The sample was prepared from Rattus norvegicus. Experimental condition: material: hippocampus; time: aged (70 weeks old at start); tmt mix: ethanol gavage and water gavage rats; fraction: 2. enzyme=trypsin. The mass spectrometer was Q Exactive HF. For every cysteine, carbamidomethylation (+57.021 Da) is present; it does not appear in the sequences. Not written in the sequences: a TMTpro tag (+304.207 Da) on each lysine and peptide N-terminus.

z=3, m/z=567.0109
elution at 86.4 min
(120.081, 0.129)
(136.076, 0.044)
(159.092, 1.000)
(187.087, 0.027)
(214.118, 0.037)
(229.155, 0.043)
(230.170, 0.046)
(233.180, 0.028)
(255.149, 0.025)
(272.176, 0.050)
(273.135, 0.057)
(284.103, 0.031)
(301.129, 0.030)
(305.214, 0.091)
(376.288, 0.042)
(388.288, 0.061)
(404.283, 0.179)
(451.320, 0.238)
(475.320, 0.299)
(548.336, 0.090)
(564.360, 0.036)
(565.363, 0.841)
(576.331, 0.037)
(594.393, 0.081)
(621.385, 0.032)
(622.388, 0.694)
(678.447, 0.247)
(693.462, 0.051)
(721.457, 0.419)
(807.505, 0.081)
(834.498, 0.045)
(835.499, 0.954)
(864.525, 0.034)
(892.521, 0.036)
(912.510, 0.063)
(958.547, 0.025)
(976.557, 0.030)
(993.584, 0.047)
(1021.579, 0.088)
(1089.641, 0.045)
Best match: VAFVNWINK (secure)
Modifications: only the fixed ones
Calculated mass: 1698.0114 Da
Precursor mass error: -0.3 ppm
Explained intensity: 89%
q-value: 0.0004
Taxon: Rattus norvegicus
Order not shown by the fragments: none
Marked peaks:
ion	m/z
y1	451.320
y2	565.363
y3	678.447
y4	864.525
b1	404.283
b2	475.320
b3	622.388
b4	721.457
b5	835.499
b6	1021.579
y2-NH3	548.336
a1	376.288
a3	594.393
a4	693.462
a5	807.505
a6	993.584
int(VN)	214.118
int(NW-CO)	273.135
int(NW)	301.129
imm F	120.081
imm W	159.092
intact tag	305.214